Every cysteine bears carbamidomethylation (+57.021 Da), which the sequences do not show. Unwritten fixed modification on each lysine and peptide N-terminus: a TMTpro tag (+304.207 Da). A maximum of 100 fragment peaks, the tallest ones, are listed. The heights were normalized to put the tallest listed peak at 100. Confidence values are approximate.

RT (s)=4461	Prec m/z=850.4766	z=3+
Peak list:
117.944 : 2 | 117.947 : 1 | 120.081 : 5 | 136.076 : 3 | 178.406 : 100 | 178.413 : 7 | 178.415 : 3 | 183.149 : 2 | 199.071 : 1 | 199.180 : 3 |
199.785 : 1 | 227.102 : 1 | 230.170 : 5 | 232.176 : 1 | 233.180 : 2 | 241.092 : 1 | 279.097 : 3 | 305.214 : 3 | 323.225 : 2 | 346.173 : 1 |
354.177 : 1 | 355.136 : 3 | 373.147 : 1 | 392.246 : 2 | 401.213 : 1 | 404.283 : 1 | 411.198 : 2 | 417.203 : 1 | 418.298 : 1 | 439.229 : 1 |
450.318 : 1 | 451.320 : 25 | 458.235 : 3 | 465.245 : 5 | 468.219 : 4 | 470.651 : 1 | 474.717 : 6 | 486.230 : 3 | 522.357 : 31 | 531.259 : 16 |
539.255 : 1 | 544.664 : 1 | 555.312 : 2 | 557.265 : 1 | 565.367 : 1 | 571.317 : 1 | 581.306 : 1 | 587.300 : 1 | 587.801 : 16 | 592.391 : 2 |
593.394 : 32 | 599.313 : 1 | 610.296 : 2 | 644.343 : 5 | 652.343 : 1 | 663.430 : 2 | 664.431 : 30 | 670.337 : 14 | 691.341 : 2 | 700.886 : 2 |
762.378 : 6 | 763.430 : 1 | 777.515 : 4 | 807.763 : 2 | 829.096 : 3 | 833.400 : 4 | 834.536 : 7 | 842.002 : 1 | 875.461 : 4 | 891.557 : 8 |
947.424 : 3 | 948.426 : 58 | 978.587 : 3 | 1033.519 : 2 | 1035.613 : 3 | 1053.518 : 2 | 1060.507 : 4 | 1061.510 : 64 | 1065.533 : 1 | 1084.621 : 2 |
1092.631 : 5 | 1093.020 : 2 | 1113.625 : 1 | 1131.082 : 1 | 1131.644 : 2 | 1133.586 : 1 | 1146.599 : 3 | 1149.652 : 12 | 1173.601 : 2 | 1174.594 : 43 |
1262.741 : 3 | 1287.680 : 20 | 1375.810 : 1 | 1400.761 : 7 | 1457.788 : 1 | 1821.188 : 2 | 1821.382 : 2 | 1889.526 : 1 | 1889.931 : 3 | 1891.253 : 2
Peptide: SYDYDLIIIGGGSGGLAAAK, almost certain
Modifications: only the fixed ones | Monoisotopic mass: 2548.4034 Da | Mass error: +1.8 ppm | Matched intensity: 59% | Bonds covered: 19 of 19 | From protein: Thioredoxin reductase 1, cytoplasmic (TXNRD1, Q16881) | Protein's organism: Homo sapiens | Measured neutral mass: 2548.408 Da
What each peak is:
  451.320 y1 +K
  522.357 y2 +A
  593.394 y3 +A
  664.431 y4 +A
  777.515 y5 +L
  834.536 y6 +G
  891.557 y7 +G
  978.587 y8 +S
  1035.613 y9 +G
  1092.631 y10 +G
  1149.652 y11 +G
  1262.741 y12 +I
  1375.810 y13 +I
  392.246 b1 +S
  555.312 b2 +Y
  670.337 b3 +D
  833.400 b4 +Y
  948.426 b5 +D
  1061.510 b6 +L
  1174.594 b7 +I
  1287.680 b8 +I
  1400.761 b9 +I
  1457.788 b10 +G
  1131.644 y11-H2O
  1033.519 a6
  1146.599 a7
  279.097 int YD
  136.076 imm(Y)
  305.214 whole tag

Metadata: The biological material was derived from Homo sapiens. The digestion used trypsin. Instrument: Orbitrap Fusion Lumos (fragmentation by HCD).